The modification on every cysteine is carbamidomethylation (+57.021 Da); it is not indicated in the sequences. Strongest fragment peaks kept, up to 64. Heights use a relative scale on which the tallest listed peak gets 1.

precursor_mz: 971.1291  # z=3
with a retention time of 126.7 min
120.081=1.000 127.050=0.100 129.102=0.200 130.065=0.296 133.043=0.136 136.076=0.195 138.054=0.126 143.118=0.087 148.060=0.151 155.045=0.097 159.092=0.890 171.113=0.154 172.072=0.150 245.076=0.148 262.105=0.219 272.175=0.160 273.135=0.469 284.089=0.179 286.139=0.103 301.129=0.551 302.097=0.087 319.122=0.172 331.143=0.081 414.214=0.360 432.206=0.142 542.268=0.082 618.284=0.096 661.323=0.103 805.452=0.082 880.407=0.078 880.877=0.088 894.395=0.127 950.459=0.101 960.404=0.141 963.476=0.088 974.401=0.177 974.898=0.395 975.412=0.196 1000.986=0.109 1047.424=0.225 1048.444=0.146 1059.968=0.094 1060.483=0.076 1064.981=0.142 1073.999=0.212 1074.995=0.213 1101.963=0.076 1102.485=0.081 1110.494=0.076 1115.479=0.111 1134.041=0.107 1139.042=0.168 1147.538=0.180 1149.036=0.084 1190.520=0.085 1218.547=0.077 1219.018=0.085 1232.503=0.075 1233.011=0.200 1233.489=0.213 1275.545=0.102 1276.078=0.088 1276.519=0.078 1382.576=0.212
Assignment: NWIQYKEGFGHLSPTGTTEFWLGNE [fairly high]
Modifications: none
Matched intensity: 54%
Backbone bonds with an ion: 10 of 24
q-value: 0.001
From protein: Fibrinogen gamma chain (FGG, P02679)
Taxon: Homo sapiens
Specificity: one end was not made by the enzyme
Order not shown by the fragments: N1-W2, Y5-T18
Identified fragments:
| m/z | ion |
|---|---|
| 120.08 | imm F |
| 159.09 | imm W |
| 301.13 | b2 |
| 273.14 | a2 |
| 414.21 | b3 |
| 262.11 | y2 |
| 1074.00 | b19(2+) |
| 136.08 | imm Y |
| 1147.54 | b20(2+) |
| 319.12 | y3 |
| 1139.04 | b20-17(2+) |
| 171.11 | internal-LG |
| 148.06 | y1 |
| 172.07 | internal-GN |
| 245.08 | y2-17 |
| 432.21 | y4 |
| 1064.98 | b19-18(2+) |
| 894.40 | y7 |
| 1000.99 | b18-17(2+) |
| 286.14 | internal-SPT |
| 950.46 | b17-17(2+) |
| 618.28 | y5 |
| 143.12 | internal-LG-28 |
| 302.10 | y3-17 |
| 542.27 | b4 |

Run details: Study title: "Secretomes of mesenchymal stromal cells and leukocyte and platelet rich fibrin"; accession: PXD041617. Source organism: Homo sapiens. The study compares the secreted proteome of human bone marrow mesenchymal stromal cells with that of leukocyte- and platelet-rich fibrin, an established growth-factor therapy, in the context of wound healing and regeneration. Conditioned media from three donors per group were analysed by label-free quantitative proteomics, with an additional pooled sample per group. Conditions of this sample: material: L-PRF conditioned medium; extract: conditioned medium, 3 kDa ultrafiltration. Digestion of the proteins employed trypsin. Mass spectrometer LTQ Orbitrap Elite, fragmentation HCD.